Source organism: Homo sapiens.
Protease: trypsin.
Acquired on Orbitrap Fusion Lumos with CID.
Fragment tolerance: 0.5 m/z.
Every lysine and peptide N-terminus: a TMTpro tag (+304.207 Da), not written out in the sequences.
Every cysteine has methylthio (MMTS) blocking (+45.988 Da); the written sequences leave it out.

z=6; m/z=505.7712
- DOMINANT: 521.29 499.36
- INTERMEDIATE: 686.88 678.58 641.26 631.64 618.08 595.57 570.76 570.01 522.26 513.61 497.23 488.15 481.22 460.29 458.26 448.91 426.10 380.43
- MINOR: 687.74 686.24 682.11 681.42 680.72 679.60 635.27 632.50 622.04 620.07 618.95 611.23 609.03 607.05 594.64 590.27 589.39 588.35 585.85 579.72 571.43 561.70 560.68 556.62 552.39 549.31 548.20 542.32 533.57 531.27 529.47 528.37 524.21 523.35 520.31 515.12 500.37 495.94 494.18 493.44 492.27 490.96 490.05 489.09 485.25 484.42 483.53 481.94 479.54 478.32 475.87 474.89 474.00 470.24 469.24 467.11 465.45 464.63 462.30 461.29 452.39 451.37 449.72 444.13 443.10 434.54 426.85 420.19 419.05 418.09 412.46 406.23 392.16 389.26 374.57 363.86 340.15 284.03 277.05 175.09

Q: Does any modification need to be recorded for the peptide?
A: Negative.

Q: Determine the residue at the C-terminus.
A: The residue is arginine (R).

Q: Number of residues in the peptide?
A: Length: 21 residues.

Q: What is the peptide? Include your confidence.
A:
* TDPPKTHMTHHPISDHEATLR: probable, 95%

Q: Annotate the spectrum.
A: y1 at 175.09 | y10+++ at 380.43 | y3 at 389.26 | b1 at 406.23 | y11+++ at 426.10 | y4 at 460.29 | y4 isotope at 461.29 | b2 at 521.29 | b2 isotope at 522.26 | y10++ at 570.01 | y5 at 589.39 | b11+++ at 631.64

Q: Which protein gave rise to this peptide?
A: HLA class I histocompatibility antigen, A alpha chain (HLA-A, P04439), residues 206 to 226.

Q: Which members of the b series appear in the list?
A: b1, b2 and b11.

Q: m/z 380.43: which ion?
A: The peak at m/z 380.43 comes from y10+++, that is, the last 10 residues (PISDHEATLR), charge 3+.

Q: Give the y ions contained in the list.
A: y1, y3, y4, y5, y10 and y11.